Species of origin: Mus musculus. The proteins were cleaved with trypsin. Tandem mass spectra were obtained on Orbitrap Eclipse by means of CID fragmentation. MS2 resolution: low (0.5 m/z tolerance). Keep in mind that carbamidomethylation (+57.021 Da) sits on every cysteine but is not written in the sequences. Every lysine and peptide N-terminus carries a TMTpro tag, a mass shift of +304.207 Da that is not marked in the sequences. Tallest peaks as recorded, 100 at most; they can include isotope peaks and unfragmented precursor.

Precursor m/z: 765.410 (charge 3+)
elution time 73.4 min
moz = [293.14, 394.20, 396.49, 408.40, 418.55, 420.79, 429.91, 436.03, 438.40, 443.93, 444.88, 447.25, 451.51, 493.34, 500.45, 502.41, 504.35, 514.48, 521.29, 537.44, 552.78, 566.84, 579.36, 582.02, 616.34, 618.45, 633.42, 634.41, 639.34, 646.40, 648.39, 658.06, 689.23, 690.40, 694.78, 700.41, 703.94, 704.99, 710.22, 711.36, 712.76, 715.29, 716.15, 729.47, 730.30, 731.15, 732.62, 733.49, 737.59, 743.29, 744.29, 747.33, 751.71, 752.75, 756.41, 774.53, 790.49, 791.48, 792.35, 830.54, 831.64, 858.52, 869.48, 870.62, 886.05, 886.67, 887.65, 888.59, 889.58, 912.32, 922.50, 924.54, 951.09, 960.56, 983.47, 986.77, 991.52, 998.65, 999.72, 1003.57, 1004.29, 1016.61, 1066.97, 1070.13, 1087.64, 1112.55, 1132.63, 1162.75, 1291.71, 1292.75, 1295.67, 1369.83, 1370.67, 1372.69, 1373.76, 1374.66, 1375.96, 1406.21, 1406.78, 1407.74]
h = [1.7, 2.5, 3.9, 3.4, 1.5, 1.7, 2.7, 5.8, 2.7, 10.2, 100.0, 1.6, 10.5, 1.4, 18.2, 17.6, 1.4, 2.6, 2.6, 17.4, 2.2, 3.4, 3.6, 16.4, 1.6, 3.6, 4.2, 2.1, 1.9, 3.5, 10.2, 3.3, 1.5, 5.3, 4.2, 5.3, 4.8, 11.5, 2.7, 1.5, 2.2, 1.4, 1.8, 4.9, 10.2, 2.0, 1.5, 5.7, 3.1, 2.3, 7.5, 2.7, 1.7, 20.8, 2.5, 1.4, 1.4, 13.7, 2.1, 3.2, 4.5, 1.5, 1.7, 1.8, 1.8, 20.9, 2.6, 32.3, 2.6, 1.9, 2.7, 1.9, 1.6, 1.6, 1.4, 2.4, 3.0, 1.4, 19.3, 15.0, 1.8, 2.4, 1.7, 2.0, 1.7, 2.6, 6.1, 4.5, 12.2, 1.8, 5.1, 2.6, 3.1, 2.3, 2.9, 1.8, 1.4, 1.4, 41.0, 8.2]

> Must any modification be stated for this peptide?
The answer is no.

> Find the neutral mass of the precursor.
(m/z − 1.00728) × 3 = 2293.208 Da.

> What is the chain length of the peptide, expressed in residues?
Length: 16 residues.

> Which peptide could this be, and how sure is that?
- AAGEGPVLYEDPPDQK, probability 99%

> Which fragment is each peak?
y1 at 451.51, y2 at 579.36, y4 at 791.48, y5 at 888.59, y5++ at 444.88, y6 at 1003.57, y6++ at 502.41, y7 at 1132.63, y7++ at 566.84, y8 at 1295.67, y8++ at 648.39, y9++ at 704.99, y12++ at 831.64, b4 at 633.42, b5 at 690.40, b7 at 886.67, b7++ at 443.93, b8 at 999.72, b8++ at 500.45, b9 at 1162.75, b9++ at 582.02, b10 at 1291.71, b10++ at 646.40, b11 at 1406.78, b11++ at 703.94, b12++ at 752.75, b15++ at 922.50, b4 iso1 at 634.41, y4 iso1 at 792.35, b7 iso1 at 887.65, y5 iso1 at 889.58, b10 iso1 at 1292.75, b11 iso1 at 1407.74

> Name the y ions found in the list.
y1, y2, y4, y5, y6, y7, y8, y9 and y12.

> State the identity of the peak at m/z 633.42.
The identity of the m/z 633.42 peak is b4: the first 4 residues (AAGE), charge 1+.

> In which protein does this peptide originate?
DNA repair nuclease/redox regulator APEX1 (Apex1, P28352), residues 36 to 51.

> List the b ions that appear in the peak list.
b4, b5, b7, b8, b9, b10, b11, b12 and b15.